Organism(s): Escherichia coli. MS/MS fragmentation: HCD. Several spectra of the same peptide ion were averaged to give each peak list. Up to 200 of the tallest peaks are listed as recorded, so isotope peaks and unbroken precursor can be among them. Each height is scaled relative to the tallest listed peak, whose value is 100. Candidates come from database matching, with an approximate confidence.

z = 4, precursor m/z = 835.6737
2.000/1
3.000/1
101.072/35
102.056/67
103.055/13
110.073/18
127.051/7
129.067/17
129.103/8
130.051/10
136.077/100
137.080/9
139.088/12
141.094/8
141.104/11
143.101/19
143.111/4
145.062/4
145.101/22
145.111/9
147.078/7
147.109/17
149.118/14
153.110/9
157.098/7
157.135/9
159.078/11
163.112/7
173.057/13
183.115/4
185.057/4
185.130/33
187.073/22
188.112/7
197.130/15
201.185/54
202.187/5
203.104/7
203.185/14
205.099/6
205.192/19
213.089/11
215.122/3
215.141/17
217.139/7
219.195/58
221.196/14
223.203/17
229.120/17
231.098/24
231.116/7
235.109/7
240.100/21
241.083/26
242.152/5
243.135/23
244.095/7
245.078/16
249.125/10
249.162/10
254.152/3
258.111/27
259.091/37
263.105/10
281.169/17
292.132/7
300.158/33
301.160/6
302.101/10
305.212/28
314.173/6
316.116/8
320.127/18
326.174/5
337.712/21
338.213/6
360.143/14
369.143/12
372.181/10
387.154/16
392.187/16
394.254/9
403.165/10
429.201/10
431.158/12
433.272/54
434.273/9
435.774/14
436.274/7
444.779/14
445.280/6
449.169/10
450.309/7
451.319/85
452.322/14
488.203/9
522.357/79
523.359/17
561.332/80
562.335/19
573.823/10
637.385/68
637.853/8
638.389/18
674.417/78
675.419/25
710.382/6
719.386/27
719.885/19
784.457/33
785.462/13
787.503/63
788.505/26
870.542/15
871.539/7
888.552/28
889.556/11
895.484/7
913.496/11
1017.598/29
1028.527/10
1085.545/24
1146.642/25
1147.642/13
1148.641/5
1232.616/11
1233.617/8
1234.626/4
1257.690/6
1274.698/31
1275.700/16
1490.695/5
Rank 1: [iTRAQ8plex]-QQILTEEQYLDALEEFGDEFDAK[iTRAQ8plex] [very high]
Modified residues: an iTRAQ 8-plex tag on the N-terminus and an iTRAQ 8-plex tag on K23; Monoisotopic mass: 3338.6656 Da; Explained intensity: 56%; Cleavages seen: 17 of 22; From protein: DNA-directed RNA polymerase subunit beta' (rpoC, P0A8T7); Location: 157-179; Taxon: Escherichia coli
Peak identities:
101.072 immonium Q
102.056 immonium E
136.077 immonium Y
137.080 immonium Y iso1
300.158 LDA internal
301.160 LDA internal iso1
302.101 GDE internal
305.212 whole tag
314.173 ALE internal
320.127 FGD internal
360.143 TEE internal
369.143 EEQ-H2O internal
372.181 LEE internal
387.154 EEQ internal
392.187 YLD internal
429.201 DALE internal
433.272 b1
434.273 b1 iso1
449.169 EFGD internal
451.319 y1
452.322 y1 iso1
488.203 TEEQ internal
522.357 y2
523.359 y2 iso1
561.332 b2
562.335 b2 iso1
637.385 y3
638.389 y3 iso1
674.417 b3
675.419 b3 iso1
784.457 y4
785.462 y4 iso1
787.503 b4
788.505 b4 iso1
870.542 b5-H2O
871.539 b5-H2O iso1
888.552 b5
889.556 b5 iso1
895.484 y5-H2O
913.496 y5
1017.598 b6
1028.527 y6
1085.545 y7
1146.642 b7
1147.642 b7 iso1
1148.641 b7 iso2
1232.616 y8
1233.617 y8 iso1
1234.626 y8 iso2
1274.698 b8
1275.700 b8 iso1
1490.695 y10